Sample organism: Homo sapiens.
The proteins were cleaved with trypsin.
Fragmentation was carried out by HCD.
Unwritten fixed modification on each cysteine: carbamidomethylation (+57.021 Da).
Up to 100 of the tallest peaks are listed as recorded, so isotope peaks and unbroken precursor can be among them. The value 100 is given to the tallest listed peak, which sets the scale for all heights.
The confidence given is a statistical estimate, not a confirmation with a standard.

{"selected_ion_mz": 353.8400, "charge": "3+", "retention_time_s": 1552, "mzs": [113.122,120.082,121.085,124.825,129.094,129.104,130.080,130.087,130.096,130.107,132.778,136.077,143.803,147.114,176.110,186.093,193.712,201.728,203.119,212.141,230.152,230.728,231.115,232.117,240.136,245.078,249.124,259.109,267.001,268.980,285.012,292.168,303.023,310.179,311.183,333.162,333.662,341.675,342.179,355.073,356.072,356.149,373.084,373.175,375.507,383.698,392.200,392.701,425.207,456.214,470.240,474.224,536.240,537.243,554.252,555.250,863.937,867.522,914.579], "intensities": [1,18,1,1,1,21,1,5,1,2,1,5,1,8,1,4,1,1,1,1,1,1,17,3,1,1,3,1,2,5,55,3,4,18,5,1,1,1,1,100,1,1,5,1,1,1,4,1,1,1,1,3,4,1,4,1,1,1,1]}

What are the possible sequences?
1) EFTKEDYK - 99%

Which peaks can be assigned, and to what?
immonium F (120.082), immonium F M+1 (121.085), y1-H2O (129.104), y1-NH3 (130.087), immonium Y (136.077), y1 (147.114), a2 (249.124), b2-H2O (259.109), y2-H2O (292.168), y2 (310.179), y2 M+1 (311.183), y5-NH3^2+ (333.162), y5-NH3^2+ M+1 (333.662), y5^2+ (341.675), int(KED) (373.175), y6^2+ (392.200), y6^2+ M+1 (392.701), y3 (425.207), int(TKED) (474.224), y4-H2O (536.240), y4-H2O M+1 (537.243), y4 (554.252), y4 M+1 (555.250)

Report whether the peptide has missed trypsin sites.
Missed sites: 1, after K4.